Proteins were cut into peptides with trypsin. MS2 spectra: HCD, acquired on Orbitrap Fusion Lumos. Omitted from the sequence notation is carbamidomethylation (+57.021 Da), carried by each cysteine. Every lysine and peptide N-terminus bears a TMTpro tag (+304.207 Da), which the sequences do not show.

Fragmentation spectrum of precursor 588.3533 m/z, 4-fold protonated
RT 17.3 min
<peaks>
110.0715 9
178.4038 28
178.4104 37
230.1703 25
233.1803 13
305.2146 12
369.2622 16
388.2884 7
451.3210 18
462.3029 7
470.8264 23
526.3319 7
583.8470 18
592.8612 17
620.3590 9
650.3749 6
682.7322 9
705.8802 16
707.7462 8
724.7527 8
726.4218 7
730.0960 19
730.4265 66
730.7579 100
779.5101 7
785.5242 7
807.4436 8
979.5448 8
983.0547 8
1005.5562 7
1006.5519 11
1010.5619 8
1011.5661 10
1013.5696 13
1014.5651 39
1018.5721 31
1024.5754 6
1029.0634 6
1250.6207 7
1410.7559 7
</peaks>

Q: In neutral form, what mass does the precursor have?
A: Mass (neutral) 2349.384 Da, computed as (m/z − 1.00728) × 4.

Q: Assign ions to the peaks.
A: {"y1 +K": 451.3210, "y3++ +GK": 470.8264, "y5++ +ED": 592.8612, "y6++ +D": 650.3749, "y8++ +WQ": 807.4436, "b1++ +K": 369.2622, "b2++ +W": 462.3029, "b3++ +Q": 526.3319, "b4++ +D": 583.8470, "b6 +ED": 1410.7559, "b6++": 705.8802, "intact tag": 305.2146}

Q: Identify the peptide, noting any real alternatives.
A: KWQDEDGKK (0.99)

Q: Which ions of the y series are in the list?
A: y1, y3, y5, y6 and y8.

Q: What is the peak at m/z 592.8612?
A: m/z 592.8612 represents y5++, namely the last 5 residues (EDGKK), charge 2+.